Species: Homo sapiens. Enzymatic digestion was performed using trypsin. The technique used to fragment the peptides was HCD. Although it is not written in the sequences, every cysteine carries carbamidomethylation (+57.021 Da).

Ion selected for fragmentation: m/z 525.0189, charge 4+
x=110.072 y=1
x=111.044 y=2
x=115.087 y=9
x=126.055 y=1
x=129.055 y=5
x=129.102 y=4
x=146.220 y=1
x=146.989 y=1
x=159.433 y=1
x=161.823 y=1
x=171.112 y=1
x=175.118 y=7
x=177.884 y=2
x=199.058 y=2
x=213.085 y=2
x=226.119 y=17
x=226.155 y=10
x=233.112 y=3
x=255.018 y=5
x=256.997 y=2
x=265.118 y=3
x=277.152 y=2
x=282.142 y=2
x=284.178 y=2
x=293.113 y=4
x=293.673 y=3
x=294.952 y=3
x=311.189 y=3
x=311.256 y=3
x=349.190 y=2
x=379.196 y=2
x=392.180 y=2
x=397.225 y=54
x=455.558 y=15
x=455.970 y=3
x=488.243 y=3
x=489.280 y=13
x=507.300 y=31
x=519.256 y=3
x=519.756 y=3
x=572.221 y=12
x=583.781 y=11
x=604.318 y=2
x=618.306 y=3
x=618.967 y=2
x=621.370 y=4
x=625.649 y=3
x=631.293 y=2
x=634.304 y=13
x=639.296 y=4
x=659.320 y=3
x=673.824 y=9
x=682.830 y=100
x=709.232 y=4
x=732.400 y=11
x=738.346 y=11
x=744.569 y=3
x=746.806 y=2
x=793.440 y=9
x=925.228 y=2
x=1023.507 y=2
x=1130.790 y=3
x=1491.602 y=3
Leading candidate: KPPPSPQPTEEDPEHRVR isolated at M+1
Probability: 0.90
Theoretical neutral mass: 2095.0447 Da | Share of listed intensity explained: 75% | Cleavages seen: 9 of 17 | Precursor neutral mass: 2096.046 Da (M+1 peak) | Stretches of unproven order: K1-P2, P3-S5, P6-Q7, E11-D12, P13-E14, H15-V17
Marked peaks:
ion	m/z
immonium H	110.07
y1	175.12
int(DP)	213.09
int(PQ)	226.12
b2	226.16
int(PPS)	282.14
y4 2+	284.18
b6-H2O 2+	293.67
int(PPPS)	379.20
y6 2+	397.23
y11 3+	455.56
b5-H2O	489.28
b5	507.30
y8 2+	519.26
y8 2+ 13C	519.76
int(PTEED)	572.22
y9 2+	583.78
y10 2+	634.30
y11-H2O 2+	673.82
y11 2+	682.83
b7	732.40
y12-NH3 2+	738.35
y6	793.44